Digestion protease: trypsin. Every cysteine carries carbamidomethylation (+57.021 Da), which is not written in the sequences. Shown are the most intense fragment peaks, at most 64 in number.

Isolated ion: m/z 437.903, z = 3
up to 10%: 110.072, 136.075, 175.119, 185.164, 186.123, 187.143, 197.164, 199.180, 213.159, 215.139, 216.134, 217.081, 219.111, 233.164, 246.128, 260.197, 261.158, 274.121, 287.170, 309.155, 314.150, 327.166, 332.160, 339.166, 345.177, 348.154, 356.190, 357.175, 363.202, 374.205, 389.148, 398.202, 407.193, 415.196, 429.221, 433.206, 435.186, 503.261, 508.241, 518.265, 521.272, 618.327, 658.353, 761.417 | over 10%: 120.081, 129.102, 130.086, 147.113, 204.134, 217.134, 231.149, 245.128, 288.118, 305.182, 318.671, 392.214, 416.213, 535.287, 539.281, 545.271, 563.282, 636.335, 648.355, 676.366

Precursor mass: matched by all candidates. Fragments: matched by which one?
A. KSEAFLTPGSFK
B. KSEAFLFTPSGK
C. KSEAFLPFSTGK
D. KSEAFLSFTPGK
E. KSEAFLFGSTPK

Option C.

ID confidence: 0.99
Identified fragments: 636.335 y6, 563.282 b5, 120.081 imm. F, 318.671 y6²⁺, 392.214 y4, 539.281 y5, 129.102 y1-H2O, 217.134 internal PF-CO, 305.182 y3, 676.366 b6, 204.134 y2, 416.213 b4, 545.271 b5-H2O, 245.128 internal PF, 535.287 a5, 288.118 internal SEA, 147.113 y1, 130.086 y1-NH3, 618.327 y6-H2O, 435.186 internal SEAF, 332.160 internal PFS, 374.205 y4-H2O, 348.154 internal EAF, 233.164 internal FL-CO, 186.123 y2-H2O, 521.272 y5-H2O, 327.166 b3-H2O, 216.134 b2, 217.081 internal SE, 345.177 b3, 658.353 b6-H2O, 219.111 internal AF, 287.170 y3-H2O, 314.150 internal PFS-H2O, 398.202 b4-H2O, 261.158 internal FL, 433.206 internal PFST